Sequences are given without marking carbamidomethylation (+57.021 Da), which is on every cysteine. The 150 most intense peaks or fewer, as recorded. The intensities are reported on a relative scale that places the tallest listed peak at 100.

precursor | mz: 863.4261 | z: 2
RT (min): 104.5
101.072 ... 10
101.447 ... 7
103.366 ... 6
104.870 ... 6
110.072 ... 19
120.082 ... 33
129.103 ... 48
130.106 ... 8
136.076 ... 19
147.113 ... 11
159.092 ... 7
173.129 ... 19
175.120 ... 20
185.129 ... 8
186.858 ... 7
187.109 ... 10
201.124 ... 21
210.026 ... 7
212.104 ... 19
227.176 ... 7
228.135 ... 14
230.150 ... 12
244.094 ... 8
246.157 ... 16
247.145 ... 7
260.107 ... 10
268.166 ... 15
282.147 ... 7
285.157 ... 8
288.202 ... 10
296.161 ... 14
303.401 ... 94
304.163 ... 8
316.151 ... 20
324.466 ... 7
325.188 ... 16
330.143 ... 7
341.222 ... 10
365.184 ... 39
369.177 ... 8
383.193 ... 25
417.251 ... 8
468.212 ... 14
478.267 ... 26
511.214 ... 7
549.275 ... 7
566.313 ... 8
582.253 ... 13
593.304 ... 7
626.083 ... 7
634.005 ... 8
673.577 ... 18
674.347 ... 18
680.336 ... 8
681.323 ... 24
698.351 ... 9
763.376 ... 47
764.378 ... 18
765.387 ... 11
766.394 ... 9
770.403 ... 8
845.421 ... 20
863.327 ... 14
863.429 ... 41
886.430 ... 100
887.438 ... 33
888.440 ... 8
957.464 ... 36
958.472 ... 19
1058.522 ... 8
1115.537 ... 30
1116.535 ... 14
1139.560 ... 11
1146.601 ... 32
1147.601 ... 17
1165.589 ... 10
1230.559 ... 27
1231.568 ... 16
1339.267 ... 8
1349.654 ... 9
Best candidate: (-17.03)-QAISLDGTAPDQELER, near certain
Mods: cyclisation to pyroglutamate on the N-terminus
Theoretical neutral mass: 1724.8217 Da
Protein: RE66761p (Tom70, Q8MT29)
Species: Drosophila melanogaster
Neutral mass: 1724.838 Da
Residues whose order the peaks leave open: Q1-I3, P10-D11, Q12-E13
Identified fragments: y7+ (886.430), y14-H2O++ (763.376), b4-H2O+ (365.184), y8+ (957.464), y7+ iso1 (887.438), y10+ (1115.537), y11+ (1230.559), b5-H2O+ (478.267), b4+ (383.193), internal SLD (316.151), y1+ (175.120), y8+ iso1 (958.472), y5+ (674.347), y11+ iso1 (1231.568), a3+ (268.166), b3+ (296.161), y10+ iso1 (1116.535), imm Q (101.072), y2+ (304.163), y9+ (1058.522), y3+ (417.251), y7+ iso2 (888.440)

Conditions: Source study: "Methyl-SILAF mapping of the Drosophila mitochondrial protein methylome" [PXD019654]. The biological material was derived from Drosophila melanogaster. The proteins were cleaved with trypsin. MS/MS fragmentation: HCD.